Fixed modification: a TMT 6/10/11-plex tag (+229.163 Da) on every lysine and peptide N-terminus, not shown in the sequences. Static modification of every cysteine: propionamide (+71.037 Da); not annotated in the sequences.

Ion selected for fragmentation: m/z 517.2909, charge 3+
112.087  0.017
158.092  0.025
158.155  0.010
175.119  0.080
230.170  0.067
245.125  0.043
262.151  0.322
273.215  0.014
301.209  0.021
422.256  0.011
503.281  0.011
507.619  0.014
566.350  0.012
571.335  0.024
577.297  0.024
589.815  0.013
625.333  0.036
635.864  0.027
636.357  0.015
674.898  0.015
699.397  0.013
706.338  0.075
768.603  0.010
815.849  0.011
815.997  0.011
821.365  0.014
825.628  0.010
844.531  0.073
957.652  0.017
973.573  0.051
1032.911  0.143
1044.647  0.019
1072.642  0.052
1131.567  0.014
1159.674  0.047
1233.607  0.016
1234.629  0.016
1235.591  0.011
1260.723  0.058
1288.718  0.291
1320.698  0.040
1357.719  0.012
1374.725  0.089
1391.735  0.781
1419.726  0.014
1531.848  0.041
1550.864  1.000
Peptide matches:
1. AAKDEVSESR	99%
Formula: C59[13C]8H114N16[15N]2O23 | Theoretical neutral mass: 1548.8513 Da | Precursor mass error: -0.3 ppm | Explained intensity: 37% | Bond coverage: 9 of 9 | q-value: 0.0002 | Protein's organism: Mus musculus
Ions assigned: 112.087 -> immonium R-NH3, 158.092 -> y1-NH3, 175.119 -> y1, 230.170 -> intact tag, 245.125 -> y2-NH3, 262.151 -> y2, 273.215 -> a1, 301.209 -> b1, 571.335 -> b7-H2O(2+), 577.297 -> y5, 589.815 -> y8(2+), 625.333 -> y9(2+), 706.338 -> y6, 821.365 -> y7, 844.531 -> b4, 973.573 -> b5, 1044.647 -> a6, 1072.642 -> b6, 1159.674 -> b7, 1260.723 -> a8, 1288.718 -> b8

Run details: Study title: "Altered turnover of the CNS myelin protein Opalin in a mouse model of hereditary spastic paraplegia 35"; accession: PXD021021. Taxonomy: Mus musculus. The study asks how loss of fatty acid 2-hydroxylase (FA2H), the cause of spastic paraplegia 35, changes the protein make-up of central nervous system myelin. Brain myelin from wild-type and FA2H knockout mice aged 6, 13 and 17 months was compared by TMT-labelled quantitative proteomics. The sample: material: brain myelin; mixed conditions: wild type and FA2H knockout at 6, 13 and 17 months. The digesting enzyme was trypsin. Spectrometer: LTQ Orbitrap Velos. Fragment peaks have been charge-reduced to 1+ wherever their charge could be determined.